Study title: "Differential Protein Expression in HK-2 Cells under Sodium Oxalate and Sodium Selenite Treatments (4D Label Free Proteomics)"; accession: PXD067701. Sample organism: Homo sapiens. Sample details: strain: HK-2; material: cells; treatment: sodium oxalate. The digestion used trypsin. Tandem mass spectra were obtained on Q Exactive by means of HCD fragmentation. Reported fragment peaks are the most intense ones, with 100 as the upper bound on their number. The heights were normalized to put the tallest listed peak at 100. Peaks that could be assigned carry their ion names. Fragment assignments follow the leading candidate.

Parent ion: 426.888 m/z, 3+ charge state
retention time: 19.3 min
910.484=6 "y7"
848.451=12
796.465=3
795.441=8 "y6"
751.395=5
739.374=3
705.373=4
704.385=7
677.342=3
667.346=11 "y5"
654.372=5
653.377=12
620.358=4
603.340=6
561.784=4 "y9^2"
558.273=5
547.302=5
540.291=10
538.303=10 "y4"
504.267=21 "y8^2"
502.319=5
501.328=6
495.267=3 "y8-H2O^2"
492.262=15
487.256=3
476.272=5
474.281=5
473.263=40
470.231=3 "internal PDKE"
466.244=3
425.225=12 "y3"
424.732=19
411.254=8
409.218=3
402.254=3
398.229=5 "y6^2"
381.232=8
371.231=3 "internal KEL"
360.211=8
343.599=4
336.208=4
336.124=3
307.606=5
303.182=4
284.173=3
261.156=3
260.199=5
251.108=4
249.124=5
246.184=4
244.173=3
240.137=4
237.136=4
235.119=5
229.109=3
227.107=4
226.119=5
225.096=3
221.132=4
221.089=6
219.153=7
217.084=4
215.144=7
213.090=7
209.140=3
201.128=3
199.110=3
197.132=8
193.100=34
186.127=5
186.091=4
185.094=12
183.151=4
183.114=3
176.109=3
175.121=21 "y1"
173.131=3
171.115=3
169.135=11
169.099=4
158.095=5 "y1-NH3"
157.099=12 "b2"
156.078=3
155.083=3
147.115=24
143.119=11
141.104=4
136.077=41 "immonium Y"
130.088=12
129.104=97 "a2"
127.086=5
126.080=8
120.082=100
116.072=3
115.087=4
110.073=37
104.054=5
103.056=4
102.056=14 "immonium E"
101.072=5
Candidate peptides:
  GVDPDKELSYR: highly likely
Molecular formula: C55H87N15O20
Monoisotopic mass: 1277.6252 Da
Matched intensity: 30%
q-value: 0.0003
Source protein: Cyclin-T1 (CCNT1, O60563)
Residues: 28-38
Species: Homo sapiens
Precursor neutral mass: 1277.642 Da
Peptide ends: one end was not made by the enzyme
Residues the ladder does not order: G1-V2, S9-Y10